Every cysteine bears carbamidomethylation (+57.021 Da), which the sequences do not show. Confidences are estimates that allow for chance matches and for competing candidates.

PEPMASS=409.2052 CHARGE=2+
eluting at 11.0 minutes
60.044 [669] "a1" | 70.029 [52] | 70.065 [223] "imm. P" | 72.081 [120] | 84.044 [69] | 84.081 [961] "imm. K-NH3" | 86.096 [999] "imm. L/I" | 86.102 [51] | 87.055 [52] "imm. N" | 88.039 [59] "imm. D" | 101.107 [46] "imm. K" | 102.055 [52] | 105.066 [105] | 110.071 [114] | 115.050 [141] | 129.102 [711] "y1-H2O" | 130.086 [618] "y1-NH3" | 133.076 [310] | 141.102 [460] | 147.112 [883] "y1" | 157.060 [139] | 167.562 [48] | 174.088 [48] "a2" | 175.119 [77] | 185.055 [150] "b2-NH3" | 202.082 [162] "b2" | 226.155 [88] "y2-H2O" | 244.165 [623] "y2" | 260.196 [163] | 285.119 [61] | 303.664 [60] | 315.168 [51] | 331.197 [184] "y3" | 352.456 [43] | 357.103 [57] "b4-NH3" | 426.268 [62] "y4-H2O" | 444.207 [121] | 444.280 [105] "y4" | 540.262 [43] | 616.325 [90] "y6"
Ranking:
#1 SNGDLSPK | 99%
Formula: C33H56N10O14 | Calculated monoisotopic mass: 816.3977 Da | Matched intensity: 75% | Backbone bonds with an ion: 5 of 7 | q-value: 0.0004 | From protein: MARCKS-related protein (MARCKSL1, P49006) | Residues: 36-43 | Order not shown by the fragments: S1-N2, G3-D4

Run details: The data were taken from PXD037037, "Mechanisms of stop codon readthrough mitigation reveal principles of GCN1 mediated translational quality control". Organisms in this study: Caenorhabditis elegans and Homo sapiens. The proteins were cleaved with trypsin. Instrument: Q Exactive HF, HCD.